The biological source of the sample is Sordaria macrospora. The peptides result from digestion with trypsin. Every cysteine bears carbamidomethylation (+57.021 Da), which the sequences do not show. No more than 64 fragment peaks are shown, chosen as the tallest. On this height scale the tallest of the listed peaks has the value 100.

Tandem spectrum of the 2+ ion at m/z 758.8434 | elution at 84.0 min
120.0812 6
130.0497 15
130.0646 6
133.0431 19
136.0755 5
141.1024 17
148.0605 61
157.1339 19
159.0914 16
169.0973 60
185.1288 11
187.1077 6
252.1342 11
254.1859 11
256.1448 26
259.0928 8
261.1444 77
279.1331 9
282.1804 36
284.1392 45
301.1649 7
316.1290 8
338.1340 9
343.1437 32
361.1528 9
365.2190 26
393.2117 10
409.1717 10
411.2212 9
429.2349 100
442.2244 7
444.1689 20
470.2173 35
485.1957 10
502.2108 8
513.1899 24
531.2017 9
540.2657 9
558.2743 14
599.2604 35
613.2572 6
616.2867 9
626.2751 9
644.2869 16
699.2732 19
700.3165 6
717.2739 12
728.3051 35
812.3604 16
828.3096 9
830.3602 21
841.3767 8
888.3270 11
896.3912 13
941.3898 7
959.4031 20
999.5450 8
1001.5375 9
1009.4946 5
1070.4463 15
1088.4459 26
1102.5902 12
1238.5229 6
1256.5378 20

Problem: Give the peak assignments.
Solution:
- y1-H2O, 130.0497
- Imm-C(cam), 133.0431
- internal PA-CO, 141.1024
- y1, 148.0605
- internal AI-CO, 157.1339
- Imm-W, 159.0914
- internal PA, 169.0973
- internal AI, 185.1288
- internal PW-CO, 256.1448
- internal EE, 259.0928
- y2, 261.1444
- internal PAI, 282.1804
- internal PW, 284.1392
- internal WE, 316.1290
- b3-H2O, 343.1437
- b3, 361.1528
- y4-H2O, 411.2212
- y4, 429.2349
- internal CPW, 444.1689
- internal PWW, 470.2173
- internal WWE, 502.2108
- internal SCPW, 531.2017
- y5-H2O, 540.2657
- y5, 558.2743
- internal PWWE, 599.2604
- a5, 616.2867
- b5-H2O, 626.2751
- b5, 644.2869
- internal PWWEE, 728.3051
- b6-H2O, 812.3604
- b6, 830.3602
- b7-H2O, 941.3898
- b7, 959.4031
- b8-H2O, 1070.4463
- b8, 1088.4459
- b10-H2O, 1238.5229
- b10, 1256.5378

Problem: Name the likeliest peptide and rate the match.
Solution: ISCPWWEEPAIE (99%)

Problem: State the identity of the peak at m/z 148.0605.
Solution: You are looking at y1 at m/z 148.0605, which corresponds to the last residue (E), charge 1+.

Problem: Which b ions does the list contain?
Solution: b3, b5, b6, b7, b8 and b10.

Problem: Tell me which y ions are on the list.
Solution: y1, y2, y4 and y5.

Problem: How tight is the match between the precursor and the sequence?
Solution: theoretical_mz=758.8425; error=+1.2 ppm.